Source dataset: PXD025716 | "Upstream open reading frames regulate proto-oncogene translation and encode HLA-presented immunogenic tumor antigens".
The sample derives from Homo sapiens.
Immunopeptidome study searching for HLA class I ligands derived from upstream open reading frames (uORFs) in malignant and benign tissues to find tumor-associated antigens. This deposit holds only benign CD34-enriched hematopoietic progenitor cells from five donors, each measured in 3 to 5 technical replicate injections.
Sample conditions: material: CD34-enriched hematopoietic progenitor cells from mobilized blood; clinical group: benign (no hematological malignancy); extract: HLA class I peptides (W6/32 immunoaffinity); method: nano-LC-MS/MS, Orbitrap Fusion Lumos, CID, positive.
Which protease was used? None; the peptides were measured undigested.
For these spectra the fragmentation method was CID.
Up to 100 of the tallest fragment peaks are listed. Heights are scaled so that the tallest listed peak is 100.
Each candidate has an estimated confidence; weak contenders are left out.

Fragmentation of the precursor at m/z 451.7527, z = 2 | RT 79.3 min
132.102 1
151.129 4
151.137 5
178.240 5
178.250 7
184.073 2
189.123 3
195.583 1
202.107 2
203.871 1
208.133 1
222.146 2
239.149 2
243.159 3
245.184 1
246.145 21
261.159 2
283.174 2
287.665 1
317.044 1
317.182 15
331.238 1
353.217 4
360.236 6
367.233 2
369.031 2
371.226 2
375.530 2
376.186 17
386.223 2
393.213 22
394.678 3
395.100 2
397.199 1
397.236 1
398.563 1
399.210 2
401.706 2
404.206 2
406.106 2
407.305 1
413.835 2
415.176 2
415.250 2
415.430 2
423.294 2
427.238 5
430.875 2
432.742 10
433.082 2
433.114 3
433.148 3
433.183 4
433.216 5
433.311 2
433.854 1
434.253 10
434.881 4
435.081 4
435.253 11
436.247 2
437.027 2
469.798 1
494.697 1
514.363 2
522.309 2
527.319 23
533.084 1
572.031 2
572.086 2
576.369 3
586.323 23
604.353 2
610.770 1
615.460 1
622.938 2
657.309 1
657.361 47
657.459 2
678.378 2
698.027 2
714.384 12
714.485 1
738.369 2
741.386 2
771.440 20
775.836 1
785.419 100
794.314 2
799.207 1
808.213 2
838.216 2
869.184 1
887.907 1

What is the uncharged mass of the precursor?
In daltons, 901.491, from (m/z − 1.00728) × 2.

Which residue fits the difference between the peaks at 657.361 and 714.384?
Spacing 57.023 -> glycine (G), residue mass 57.021.

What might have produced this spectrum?
* FLDPLAGAV - 99%

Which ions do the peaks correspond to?
y2 (189.123), y3 (246.145), y4 (317.182), y6 (527.319), b2 (261.159), b3 (376.186), b5 (586.323), b6 (657.361), b7 (714.384), b8 (785.419)

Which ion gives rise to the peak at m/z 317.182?
The peak at m/z 317.182 is y4: the last 4 residues (AGAV), charge 1+.

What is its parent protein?
WASH complex subunit 1 (WASHC1, A8K0Z3), residues 188 to 196 (not unique: other genes encoding it, 4).